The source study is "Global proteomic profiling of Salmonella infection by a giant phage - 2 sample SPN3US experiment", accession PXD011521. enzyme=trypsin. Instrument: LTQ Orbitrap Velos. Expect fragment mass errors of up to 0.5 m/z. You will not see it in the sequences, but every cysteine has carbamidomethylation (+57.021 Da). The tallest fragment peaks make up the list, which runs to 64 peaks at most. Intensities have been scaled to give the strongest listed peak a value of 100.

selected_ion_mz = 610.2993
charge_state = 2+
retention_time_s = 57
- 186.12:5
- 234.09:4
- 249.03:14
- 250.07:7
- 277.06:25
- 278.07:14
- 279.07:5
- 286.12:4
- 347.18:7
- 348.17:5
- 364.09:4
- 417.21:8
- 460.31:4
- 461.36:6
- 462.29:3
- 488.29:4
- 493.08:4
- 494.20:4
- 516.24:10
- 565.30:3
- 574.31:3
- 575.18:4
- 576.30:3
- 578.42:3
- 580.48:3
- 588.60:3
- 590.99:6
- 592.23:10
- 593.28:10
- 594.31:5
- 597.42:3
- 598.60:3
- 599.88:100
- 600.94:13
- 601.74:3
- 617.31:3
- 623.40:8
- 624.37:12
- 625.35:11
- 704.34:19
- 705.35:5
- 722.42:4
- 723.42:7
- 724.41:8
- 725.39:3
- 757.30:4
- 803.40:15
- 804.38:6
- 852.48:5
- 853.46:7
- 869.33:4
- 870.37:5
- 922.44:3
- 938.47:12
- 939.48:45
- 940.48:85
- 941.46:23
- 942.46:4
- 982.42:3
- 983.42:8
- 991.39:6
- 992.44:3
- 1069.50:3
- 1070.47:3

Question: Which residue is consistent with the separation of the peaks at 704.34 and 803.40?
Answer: Gap 99.06: valine (V), residue mass 99.07.

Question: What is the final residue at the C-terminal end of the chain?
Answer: Arginine, i.e. R.

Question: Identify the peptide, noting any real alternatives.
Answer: DLGMVSEAELR [very likely, 95%]

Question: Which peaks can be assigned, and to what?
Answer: 286.12 = b3 | 488.29 = y4 | 516.24 = b5 | 617.31 = y5 | 704.34 = y6 | 705.35 = y6 iso1 | 803.40 = y7 | 804.38 = y7 iso1 | 991.39 = y9 | 992.44 = y9 iso1